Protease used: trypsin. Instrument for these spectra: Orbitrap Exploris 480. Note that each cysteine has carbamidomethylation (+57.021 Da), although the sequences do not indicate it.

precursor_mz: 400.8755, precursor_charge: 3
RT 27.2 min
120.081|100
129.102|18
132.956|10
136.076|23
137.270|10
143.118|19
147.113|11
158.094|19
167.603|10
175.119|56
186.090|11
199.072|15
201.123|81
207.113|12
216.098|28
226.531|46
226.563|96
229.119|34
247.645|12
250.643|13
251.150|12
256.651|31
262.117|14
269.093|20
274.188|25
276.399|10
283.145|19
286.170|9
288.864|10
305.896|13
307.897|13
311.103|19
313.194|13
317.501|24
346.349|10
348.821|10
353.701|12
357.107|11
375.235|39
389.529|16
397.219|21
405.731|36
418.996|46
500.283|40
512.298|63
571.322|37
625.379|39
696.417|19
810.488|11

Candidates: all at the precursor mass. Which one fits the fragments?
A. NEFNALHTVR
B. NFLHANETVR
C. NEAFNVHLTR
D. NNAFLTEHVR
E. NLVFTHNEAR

NEFNALHTVR, choice A. b and y ions matched to peaks: 9 for A, 4 for B, 3 for C, 2 for D and 1 for E.

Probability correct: 0.99
Ion assignments: y1 = 175.119; y2 = 274.188; y3 = 375.235; y4 = 512.298; y4(2+) = 256.651; y5 = 625.379; y5(2+) = 313.194; y6 = 696.417; y7(2+) = 405.731; y1-NH3 = 158.094; y4-H2O(2+) = 247.645; y7-NH3(2+) = 397.219; a2 = 216.098; immonium F = 120.081